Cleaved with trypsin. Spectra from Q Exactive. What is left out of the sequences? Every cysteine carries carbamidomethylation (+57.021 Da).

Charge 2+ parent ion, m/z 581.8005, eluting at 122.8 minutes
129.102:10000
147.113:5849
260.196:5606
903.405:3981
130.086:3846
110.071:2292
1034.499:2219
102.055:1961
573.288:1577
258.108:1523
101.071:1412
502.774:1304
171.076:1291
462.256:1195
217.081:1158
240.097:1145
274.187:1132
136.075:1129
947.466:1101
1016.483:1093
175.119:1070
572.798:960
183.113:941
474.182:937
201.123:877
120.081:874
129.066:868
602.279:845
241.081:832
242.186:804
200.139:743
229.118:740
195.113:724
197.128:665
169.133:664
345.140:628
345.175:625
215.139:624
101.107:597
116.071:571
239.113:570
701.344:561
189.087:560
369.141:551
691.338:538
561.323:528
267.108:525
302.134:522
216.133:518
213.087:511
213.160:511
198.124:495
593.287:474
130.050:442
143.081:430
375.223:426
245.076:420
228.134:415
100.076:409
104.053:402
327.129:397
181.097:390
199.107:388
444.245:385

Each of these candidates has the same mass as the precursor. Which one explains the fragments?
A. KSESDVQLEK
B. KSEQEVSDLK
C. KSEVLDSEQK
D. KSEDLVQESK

B, i.e. KSEQEVSDLK. Number of matched b and y ions: 6 for A, 13 for B, 7 for C and 7 for D.

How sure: almost certain
Annotation:
| m/z | ion |
|---|---|
| 147.113 | y1 |
| 260.196 | y2 |
| 375.223 | y3 |
| 462.256 | y4 |
| 561.323 | y5 |
| 947.466 | y8 |
| 1034.499 | y9 |
| 216.133 | b2 |
| 345.175 | b3 |
| 602.279 | b5 |
| 701.344 | b6 |
| 903.405 | b8 |
| 1016.483 | b9 |
| 129.102 | y1-18 |
| 130.086 | y1-17 |
| 242.186 | y2-18 |
| 444.245 | y4-18 |
| 198.124 | b2-18 |
| 199.107 | b2-17 |
| 101.107 | a1 |
| 572.798 | prec-18(2+) |
| 573.288 | prec-17(2+) |
| 189.087 | SE-28 internal |
| 201.123 | EV-28 internal |
| 217.081 | SE internal |
| 229.118 | EV internal |
| 240.097 | EQ-18 internal |
| 258.108 | EQ internal |
| 302.134 | VSD internal |
| 327.129 | SEQ-18 internal |
| 345.140 | SEQ internal |
| 474.182 | SEQE internal |
| 101.071 | imm(Q) |
| 102.055 | imm(E) |